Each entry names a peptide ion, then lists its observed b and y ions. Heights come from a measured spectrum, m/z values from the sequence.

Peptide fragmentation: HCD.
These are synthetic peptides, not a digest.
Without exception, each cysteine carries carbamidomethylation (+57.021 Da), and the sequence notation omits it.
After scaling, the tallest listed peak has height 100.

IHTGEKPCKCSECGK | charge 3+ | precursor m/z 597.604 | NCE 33
204.13(5.0) = y_2; 251.15(62.0) = b_2; 352.20(5.0) = b_3; 364.16(10.0) = y_3; 434.69(4.0) = y_7 2+; 563.23(13.0) = y_9 2+;
627.28(8.0) = y_10 2+; 720.31(25.0) = y_12 2+; 740.27(7.0) = y_6; 770.83(100.0) = y_13 2+; 868.37(5.0) = y_7; 1125.45(24.0) = y_9

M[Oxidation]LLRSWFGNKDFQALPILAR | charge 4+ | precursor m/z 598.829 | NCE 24
261.13(2.0) = b_2; 285.19(31.0) = y_5 2+; 341.73(2.0) = y_6 2+; 359.24(5.0) = y_3; 402.22(2.0) = b_6 2+; 472.32(4.0) = y_4;
475.75(2.0) = b_7 2+; 530.31(1.0) = b_4; 547.27(8.0) = b_13 3+; 569.38(100.0) = y_5; 570.95(11.0) = b_14 3+; 617.34(1.0) = b_5;
682.46(2.0) = y_6; 682.84(1.0) = b_11 2+; 711.40(4.0) = y_18 3+; 721.91(4.0) = y_13 2+; 749.09(1.0) = y_19 3+; 753.50(3.0) = y_7;
756.38(2.0) = b_12 2+; 795.44(3.0) = y_14 2+; 803.42(6.0) = b_6; 820.41(7.0) = b_13 2+; 855.92(39.0) = b_14 2+; 912.47(8.0) = b_15 2+;
950.49(5.0) = b_7; 1121.56(2.0) = b_9

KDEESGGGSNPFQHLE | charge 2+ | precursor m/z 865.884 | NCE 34
148.06(6.0) = y_1; 244.13(25.0) = b_2; 261.14(16.0) = y_2; 398.20(100.0) = y_3; 481.20(8.0) = b_10 2+; 502.21(14.0) = b_4;
526.26(13.0) = y_4; 529.72(10.0) = b_11 2+; 543.25(2.0) = y_10 2+; 589.25(14.0) = b_5; 603.26(5.0) = b_12 2+; 646.27(6.0) = b_6;
667.29(6.0) = b_13 2+; 673.33(5.0) = y_5; 703.29(7.0) = b_7; 735.82(39.0) = b_14 2+; 760.31(7.0) = b_8; 770.38(46.0) = y_6;
792.36(15.0) = b_15 2+; 847.34(10.0) = b_9; 884.43(6.0) = y_7; 961.39(61.0) = b_10; 971.46(4.0) = y_8; 1028.48(5.0) = y_9;
1058.44(3.0) = b_11; 1085.50(6.0) = y_10; 1142.52(12.0) = y_11; 1205.51(13.0) = b_12; 1229.55(14.0) = y_12; 1333.57(26.0) = b_13;
1358.60(2.0) = y_13

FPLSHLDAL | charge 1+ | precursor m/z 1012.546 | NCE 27
568.31(45.0) = y_5; 582.30(52.0) = b_5; 655.34(51.0) = y_6; 695.39(100.0) = b_6; 768.43(9.0) = y_7; 810.41(88.0) = b_7;
865.48(25.0) = y_8; 881.45(88.0) = b_8